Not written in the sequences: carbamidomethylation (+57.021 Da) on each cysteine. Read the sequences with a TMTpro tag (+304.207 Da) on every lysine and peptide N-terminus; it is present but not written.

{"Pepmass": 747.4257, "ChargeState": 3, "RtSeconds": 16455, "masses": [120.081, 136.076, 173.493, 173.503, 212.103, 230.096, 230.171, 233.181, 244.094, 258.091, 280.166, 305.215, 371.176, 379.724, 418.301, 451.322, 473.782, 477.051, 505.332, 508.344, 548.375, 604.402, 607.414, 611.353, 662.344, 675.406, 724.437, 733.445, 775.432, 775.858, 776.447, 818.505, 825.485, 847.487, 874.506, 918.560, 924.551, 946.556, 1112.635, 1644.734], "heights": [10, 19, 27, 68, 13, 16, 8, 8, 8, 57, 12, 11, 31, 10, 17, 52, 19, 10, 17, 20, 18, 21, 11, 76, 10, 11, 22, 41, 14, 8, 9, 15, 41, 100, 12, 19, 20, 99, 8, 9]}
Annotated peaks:
451.322  y1 +K
611.353  y2 +C
724.437  y3 +L
825.485  y4 +T
924.551  y5 +V
418.301  b1 +L
505.332  b2 +S
604.402  b3 +V
733.445  b4 +E
847.487  b5 +N
946.556  b6 +V
918.560  a6
230.096  internal PC-CO
244.094  internal EN
258.091  internal PC
371.176  internal PCI
305.215  whole tag
Sequence: LSVENVPCIVTLCK - 99%
Molecular formula: C86[13C]14H172N20[15N]4O28S2
Mass error: -0.6 ppm
Cleavages seen: 11 of 13
Species: Mus musculus
Neutral mass: 2239.255 Da
Order taken from the database: P7-I9
Likely also present: DGVVTIGCIGFPNVGK [z=3] - y2 508.344, y3 607.414, b4 675.406, b5 776.447, y5 818.505

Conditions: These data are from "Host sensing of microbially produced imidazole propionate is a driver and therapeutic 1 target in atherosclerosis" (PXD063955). The material is from Mus musculus. Enzymatic digestion was performed using trypsin. Instrument = Orbitrap Fusion; fragmentation = HCD.